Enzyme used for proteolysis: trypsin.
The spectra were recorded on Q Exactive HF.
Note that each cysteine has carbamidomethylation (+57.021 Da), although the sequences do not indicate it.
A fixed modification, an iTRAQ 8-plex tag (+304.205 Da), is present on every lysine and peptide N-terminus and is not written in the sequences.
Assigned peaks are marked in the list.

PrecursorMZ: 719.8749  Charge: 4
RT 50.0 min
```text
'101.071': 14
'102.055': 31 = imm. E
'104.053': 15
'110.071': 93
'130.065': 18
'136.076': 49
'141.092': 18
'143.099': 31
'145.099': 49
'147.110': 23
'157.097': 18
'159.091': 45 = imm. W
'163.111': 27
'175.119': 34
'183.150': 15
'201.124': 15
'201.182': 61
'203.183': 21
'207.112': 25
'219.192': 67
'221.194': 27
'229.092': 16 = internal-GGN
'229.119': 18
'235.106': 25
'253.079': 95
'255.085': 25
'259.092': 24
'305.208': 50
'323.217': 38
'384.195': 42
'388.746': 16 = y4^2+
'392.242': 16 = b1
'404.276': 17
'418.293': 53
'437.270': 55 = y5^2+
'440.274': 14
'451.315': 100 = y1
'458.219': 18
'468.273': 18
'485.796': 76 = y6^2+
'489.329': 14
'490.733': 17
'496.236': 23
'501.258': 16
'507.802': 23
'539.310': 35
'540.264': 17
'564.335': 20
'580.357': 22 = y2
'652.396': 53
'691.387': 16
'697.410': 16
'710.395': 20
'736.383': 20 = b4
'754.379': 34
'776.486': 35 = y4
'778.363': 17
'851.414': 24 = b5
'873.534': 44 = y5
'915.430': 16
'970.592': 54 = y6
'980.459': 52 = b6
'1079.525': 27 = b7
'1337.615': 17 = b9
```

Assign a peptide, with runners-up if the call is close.
SSWADEVEEVEGGNLPPPVEK (99%)

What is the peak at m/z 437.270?
m/z 437.270: y5^2+, the last 5 residues (PPVEK), charge 2+.

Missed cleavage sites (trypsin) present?
None present.